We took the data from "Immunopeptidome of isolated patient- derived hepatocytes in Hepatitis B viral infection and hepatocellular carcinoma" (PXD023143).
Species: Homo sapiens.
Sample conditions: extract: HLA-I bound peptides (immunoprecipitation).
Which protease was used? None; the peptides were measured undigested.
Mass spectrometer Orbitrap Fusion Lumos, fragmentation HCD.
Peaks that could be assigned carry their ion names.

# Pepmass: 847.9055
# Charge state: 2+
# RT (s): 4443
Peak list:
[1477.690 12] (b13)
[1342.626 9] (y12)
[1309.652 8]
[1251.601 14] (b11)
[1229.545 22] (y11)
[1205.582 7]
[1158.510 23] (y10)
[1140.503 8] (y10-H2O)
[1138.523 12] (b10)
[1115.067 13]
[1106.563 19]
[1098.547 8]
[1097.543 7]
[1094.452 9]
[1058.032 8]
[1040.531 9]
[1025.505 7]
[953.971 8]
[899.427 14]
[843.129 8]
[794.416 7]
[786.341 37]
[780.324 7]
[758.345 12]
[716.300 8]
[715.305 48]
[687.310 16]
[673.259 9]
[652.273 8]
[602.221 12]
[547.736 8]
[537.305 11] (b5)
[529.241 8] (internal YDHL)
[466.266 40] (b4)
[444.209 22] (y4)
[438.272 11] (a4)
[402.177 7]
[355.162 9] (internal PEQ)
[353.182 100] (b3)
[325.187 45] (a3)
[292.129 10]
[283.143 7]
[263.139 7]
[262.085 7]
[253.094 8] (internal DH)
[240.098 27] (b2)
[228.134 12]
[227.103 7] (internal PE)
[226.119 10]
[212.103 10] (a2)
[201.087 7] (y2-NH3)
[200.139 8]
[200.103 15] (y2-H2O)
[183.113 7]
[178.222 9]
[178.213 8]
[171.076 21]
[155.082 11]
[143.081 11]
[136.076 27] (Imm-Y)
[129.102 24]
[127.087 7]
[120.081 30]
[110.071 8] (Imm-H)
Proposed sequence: (pyro)-QQILAGEYDHLPEQA (very strong)
Precursor error: +1.0 ppm; Share of listed intensity explained: 48%; Bond coverage: 7 of 14; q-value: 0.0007; Protein: ATP synthase F(1) complex subunit beta, mitochondrial (ATP5F1B, P06576); Neutral mass: 1693.796 Da